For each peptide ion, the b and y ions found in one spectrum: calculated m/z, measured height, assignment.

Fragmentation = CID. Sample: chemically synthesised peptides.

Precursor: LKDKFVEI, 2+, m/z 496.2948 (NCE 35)
<peaks>
- 242.186:20 b2
- 243.158:34 b4 2+
- 261.145:8 y2
- 357.213:15 b3
- 360.213:2 y3
- 366.226:5 b6 2+
- 375.705:2 y6 2+
- 430.747:100 b7 2+
- 439.753:64 y7 2+
- 485.308:10 b4
- 507.281:1 y4
- 632.377:9 b5
- 635.376:10 y5
- 731.445:47 b6
- 750.403:100 y6
- 860.488:35 b7
- 878.498:10 y7
</peaks>

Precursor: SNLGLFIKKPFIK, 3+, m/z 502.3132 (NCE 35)
<peaks>
- 202.082:34 b2
- 315.166:8 b3
- 316.710:1 y5 2+
- 380.758:4 y6 2+
- 437.300:2 y7 2+
- 485.272:7 b5
- 504.318:2 y4
- 510.834:8 y8 2+
- 567.376:24 y9 2+
- 595.887:90 y10 2+
- 632.340:4 b6
- 652.429:100 y11 2+
- 679.913:10 b12 2+
- 709.450:13 y12 2+
- 760.508:1 y6
</peaks>

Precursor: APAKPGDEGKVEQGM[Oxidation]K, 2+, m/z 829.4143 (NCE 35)
<peaks>
- 240.134:2 b3
- 351.170:1 y3
- 368.229:19 b4
- 465.282:2 b5
- 479.228:7 y4
- 525.783:2 b11 2+
- 590.304:2 b12 2+
- 608.271:6 y5
- 637.330:42 b7
- 645.803:8 y12 2+
- 654.333:2 b13 2+
- 682.844:2 b14 2+
- 707.339:4 y6
- 709.851:48 y13 2+
- 745.369:10 y14 2+
- 756.362:7 b15 2+
- 766.373:9 b8
- 793.896:11 y15 2+
- 892.456:12 y8
- 951.489:5 b10
- 1021.498:29 y9
- 1050.558:7 b11
- 1179.600:14 b12
- 1193.547:4 y11
- 1290.599:100 y12
- 1307.659:5 b13
- 1364.680:2 b14
- 1418.694:3 y13
</peaks>

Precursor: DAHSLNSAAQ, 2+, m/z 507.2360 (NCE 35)
<peaks>
- 147.076:4 y1
- 187.071:2 b2
- 218.114:4 y2
- 289.151:2 y3
- 376.183:2 y4
- 398.683:4 b8 2+
- 411.162:2 b4
- 414.204:2 y8 2+
- 434.201:30 b9 2+
- 449.723:5 y9 2+
- 490.226:100 y5
- 524.246:2 b5
- 638.289:8 b6
- 725.321:3 b7
- 796.358:13 b8
- 867.396:34 b9
</peaks>

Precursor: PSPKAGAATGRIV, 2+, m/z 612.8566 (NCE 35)
<peaks>
- 185.092:4 b2
- 231.170:1 y2
- 269.653:1 b6 2+
- 282.145:5 b3
- 308.692:1 y6 2+
- 340.690:3 b8 2+
- 372.722:4 y8 2+
- 387.271:2 y3
- 408.240:2 y9 2+
- 410.240:11 b4
- 444.293:13 y4
- 472.288:9 y10 2+
- 481.277:17 b5
- 497.775:13 b11 2+
- 520.814:100 y11 2+
- 538.298:16 b6
- 545.341:22 y5
- 554.317:43 b12 2+
- 564.330:16 y12 2+
- 616.378:2 y6
- 680.373:5 b8
- 687.415:11 y7
- 744.436:65 y8
- 781.420:5 b9
- 815.473:62 y9
- 838.442:2 b10
- 943.568:19 y10
- 994.543:5 b11
- 1040.621:46 y11
</peaks>

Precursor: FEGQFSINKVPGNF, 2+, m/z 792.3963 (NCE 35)
<peaks>
- 280.129:3 y2
- 434.203:63 y4
- 462.198:1 b4
- 533.272:3 y5
- 609.267:2 b5
- 624.325:1 b11 2+
- 654.341:1 y12 2+
- 661.367:3 y6
- 696.299:2 b6
- 709.857:6 b13 2+
- 775.410:10 y7
- 809.383:1 b7
- 888.494:3 y8
- 923.426:1 b8
- 975.526:5 y9
- 1051.521:6 b9
- 1122.594:3 y10
- 1150.589:100 b10
</peaks>

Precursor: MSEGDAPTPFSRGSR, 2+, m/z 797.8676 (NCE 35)
<peaks>
- 319.172:1 y3
- 403.717:4 y7 2+
- 502.767:4 y9 2+
- 520.171:3 b5
- 538.286:100 y10 2+
- 624.310:10 y12 2+
- 688.831:2 y13 2+
- 732.347:1 y14 2+
- 789.308:18 b8
- 806.427:2 y7
- 1004.527:1 y9
- 1075.564:1 y10
- 1276.563:1 b12
</peaks>

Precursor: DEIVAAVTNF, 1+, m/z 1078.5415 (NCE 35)
<peaks>
- 358.161:5 b3
- 381.177:2 y3
- 457.229:3 b4
- 528.266:7 b5
- 551.282:8 y5
- 599.304:38 b6
- 622.320:11 y6
- 698.372:100 b7
- 721.388:7 y7
- 799.420:53 b8
- 913.463:33 b9
- 963.515:7 y9
</peaks>

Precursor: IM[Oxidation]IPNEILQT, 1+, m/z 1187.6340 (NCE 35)
<peaks>
- 374.211:2 b3
- 471.264:3 b4
- 585.307:4 b5
- 714.349:24 b6
- 814.430:100 y7
- 827.433:42 b7
- 927.515:40 y8
- 1074.550:4 y9
</peaks>